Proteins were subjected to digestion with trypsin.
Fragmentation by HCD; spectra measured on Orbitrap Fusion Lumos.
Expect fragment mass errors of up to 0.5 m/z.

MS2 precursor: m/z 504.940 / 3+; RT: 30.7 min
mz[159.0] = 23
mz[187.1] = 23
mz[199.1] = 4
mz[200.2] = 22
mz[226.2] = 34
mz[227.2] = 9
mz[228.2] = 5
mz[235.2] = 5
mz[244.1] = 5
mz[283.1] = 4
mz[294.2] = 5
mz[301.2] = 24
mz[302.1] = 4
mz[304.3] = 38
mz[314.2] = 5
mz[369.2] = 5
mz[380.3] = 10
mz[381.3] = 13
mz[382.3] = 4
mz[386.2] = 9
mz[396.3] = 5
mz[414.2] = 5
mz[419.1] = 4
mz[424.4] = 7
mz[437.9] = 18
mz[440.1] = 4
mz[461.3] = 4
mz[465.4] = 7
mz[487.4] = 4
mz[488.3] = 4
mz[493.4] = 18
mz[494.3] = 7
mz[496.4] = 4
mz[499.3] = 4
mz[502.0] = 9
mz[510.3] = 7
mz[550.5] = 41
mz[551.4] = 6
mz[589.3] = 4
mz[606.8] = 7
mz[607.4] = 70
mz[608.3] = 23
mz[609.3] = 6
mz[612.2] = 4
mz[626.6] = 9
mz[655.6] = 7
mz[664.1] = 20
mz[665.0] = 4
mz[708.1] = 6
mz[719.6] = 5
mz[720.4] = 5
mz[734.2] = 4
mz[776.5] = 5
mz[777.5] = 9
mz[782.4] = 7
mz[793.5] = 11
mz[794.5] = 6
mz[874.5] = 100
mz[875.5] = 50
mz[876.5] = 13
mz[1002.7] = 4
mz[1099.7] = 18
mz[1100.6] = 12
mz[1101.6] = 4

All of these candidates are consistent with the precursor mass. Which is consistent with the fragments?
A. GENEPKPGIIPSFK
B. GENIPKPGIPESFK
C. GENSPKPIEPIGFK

B fits best.

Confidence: very high, 99%
Peak identities: y(2) = 294.2, y(3) = 381.3, y(4) = 510.3, y(5) = 607.4, y(5)(2+) = 304.3, y(6) = 720.4, y(7) = 777.5, y(8) = 874.5, y(8)(2+) = 437.9, y(9) = 1002.7, y(9)(2+) = 502.0, y(10) = 1099.7, y(10)(2+) = 550.5, y(12)(2+) = 664.1, b(2) = 187.1, b(3) = 301.2, b(4) = 414.2, b(8) = 793.5, y(5)-18 = 589.3, y(7)-18(2+) = 380.3, b(3)-18 = 283.1, b(4)-18 = 396.3, b(8)-17 = 776.5, a(2) = 159.0, a(4) = 386.2, y(3)+i = 382.3, y(5)+i = 608.3, b(8)+i = 794.5, y(8)+i = 875.5, y(10)+i = 1100.6